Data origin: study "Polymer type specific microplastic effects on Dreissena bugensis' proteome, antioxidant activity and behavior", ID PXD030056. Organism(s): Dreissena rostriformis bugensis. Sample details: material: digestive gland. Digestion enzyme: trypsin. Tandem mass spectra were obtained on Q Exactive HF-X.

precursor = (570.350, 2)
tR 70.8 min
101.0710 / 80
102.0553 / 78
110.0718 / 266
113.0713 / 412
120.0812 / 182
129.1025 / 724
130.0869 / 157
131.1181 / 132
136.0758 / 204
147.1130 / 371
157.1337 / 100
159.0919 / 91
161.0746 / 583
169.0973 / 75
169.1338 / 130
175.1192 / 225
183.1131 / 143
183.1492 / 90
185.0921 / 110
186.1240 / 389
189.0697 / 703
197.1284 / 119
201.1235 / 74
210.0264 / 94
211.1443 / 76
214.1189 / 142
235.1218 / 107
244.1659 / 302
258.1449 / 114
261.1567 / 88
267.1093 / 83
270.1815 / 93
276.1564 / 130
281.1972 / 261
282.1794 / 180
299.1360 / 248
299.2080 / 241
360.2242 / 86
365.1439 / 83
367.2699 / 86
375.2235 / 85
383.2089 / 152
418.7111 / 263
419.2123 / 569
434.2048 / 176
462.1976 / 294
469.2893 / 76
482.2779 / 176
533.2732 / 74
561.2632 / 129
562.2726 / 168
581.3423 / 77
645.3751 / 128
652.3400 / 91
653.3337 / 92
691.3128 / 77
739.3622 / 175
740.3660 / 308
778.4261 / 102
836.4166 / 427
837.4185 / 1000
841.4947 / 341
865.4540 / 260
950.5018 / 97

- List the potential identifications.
  1) GKLPVWVVNK, probability 0.99

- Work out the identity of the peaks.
  147.11: y1 +K | 261.16: y2 +N | 360.22: y3 +V | 645.38: y5 +WV | 841.49: y7 +PV | 186.12: b2 +GK | 299.21: b3 +L | 129.10: y1-H2O | 130.09: y1-NH3 | 169.10: b2-NH3 | 281.20: b3-H2O | 282.18: b3-NH3 | 159.09: W immonium

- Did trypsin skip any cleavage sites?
  n = 1; after K2.

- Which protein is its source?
  START domain-containing protein 10 (DPMN_109770, A0A9D4QNC4, Dreissena polymorpha), residues 179 to 188.

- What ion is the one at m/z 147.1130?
  The peak at m/z 147.1130 is y1: the last residue (K), charge 1+.

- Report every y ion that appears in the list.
  y1, y2, y3, y5 and y7.